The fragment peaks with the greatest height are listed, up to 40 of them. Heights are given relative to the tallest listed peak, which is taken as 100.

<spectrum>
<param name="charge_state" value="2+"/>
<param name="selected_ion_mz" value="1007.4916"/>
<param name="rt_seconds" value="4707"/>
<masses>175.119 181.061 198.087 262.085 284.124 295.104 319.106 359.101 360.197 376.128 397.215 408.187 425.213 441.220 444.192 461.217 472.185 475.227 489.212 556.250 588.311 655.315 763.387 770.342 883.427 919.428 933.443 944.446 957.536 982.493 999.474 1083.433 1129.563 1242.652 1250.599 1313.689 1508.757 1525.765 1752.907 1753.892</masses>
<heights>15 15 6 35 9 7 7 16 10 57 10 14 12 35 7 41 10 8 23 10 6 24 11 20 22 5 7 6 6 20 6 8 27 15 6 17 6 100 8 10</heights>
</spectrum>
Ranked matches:
1. NM(ox)GGLPDALFVIDVDHER	99%
Theoretical neutral mass: 2012.9626 Da
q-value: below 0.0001
Neutral mass: 2012.969 Da
Order not fixed by the main ion series: N1-M2, P6-D7, H16-E17
Marked peaks: 175.119 is y1, 441.220 is y3, 556.250 is y4, 655.315 is y5, 770.342 is y6, 883.427 is y7, 982.493 is y8, 1129.563 is y9, 1242.652 is y10, 1313.689 is y11, 1525.765 is y13, 763.387 is y13++, 262.085 is b2, 319.106 is b3, 376.128 is b4, 489.212 is b5, 198.087 is b2-CH4SO, 359.101 is b4-NH3, 425.213 is b5-CH4SO, 472.185 is b5-NH3, 461.217 is a5, 284.124 is int(PDA)
Looks chimeric with: YDGTVEVDGM(ox)DLILDGQR, charge 2, m/z 1006.47; its peaks: 360.197 is y3, 475.227 is y4, 588.311 is y5, 1083.433 is b10

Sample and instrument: Proteolytic enzyme: trypsin. Acquisition: HCD on Q Exactive HF-X.